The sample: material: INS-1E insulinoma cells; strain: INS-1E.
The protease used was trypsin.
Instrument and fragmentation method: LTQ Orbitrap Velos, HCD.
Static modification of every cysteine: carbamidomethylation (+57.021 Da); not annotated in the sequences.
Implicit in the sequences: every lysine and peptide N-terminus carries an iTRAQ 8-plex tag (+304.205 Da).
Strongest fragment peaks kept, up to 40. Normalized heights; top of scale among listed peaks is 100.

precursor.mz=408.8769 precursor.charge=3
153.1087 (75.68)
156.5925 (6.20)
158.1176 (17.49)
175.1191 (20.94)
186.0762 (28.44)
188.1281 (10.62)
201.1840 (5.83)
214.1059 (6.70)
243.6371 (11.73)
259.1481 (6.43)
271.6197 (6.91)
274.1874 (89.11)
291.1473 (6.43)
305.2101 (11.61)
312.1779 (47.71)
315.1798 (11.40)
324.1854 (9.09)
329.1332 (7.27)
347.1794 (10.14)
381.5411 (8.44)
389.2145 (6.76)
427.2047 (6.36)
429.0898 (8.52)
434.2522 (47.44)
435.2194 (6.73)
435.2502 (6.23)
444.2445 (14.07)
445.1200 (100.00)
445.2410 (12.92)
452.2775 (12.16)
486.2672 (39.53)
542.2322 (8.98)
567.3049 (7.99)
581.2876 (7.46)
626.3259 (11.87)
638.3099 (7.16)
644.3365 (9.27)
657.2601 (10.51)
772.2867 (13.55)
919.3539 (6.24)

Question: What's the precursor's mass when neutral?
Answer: A neutral mass of 1223.609 Da follows from (m/z − 1.00728) × 3.

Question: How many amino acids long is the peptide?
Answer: Length: 8 residues.

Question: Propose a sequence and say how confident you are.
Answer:
1. EM[Oxidation]GTPDVR (confident, 99%)

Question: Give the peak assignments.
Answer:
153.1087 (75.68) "none"
156.5925 (6.20) "none"
158.1176 (17.49) "none"
175.1191 (20.94) "y1"
186.0762 (28.44) "none"
188.1281 (10.62) "none"
201.1840 (5.83) "none"
214.1059 (6.70) "none"
243.6371 (11.73) "y4^2"
259.1481 (6.43) "none"
271.6197 (6.91) "none"
274.1874 (89.11) "y2"
291.1473 (6.43) "none"
305.2101 (11.61) "cleaved tag"
312.1779 (47.71) "none"
315.1798 (11.40) "none"
324.1854 (9.09) "none"
329.1332 (7.27) "none"
347.1794 (10.14) "none"
381.5411 (8.44) "none"
389.2145 (6.76) "y3"
427.2047 (6.36) "none"
429.0898 (8.52) "none"
434.2522 (47.44) "b1"
435.2194 (6.73) "none"
435.2502 (6.23) "b1 isotope"
444.2445 (14.07) "none"
445.1200 (100.00) "none"
445.2410 (12.92) "none"
452.2775 (12.16) "none"
486.2672 (39.53) "y4"
542.2322 (8.98) "none"
567.3049 (7.99) "none"
581.2876 (7.46) "b2"
626.3259 (11.87) "y6-H2O"
638.3099 (7.16) "b3"
644.3365 (9.27) "y6"
657.2601 (10.51) "none"
772.2867 (13.55) "none"
919.3539 (6.24) "none"
Further peaks fit a co-eluting peptide: FDDDDHR (3+), giving y2 312.1779, y3 427.2047, y4 542.2322, b2 567.3049, y5 657.2601, y6 772.2867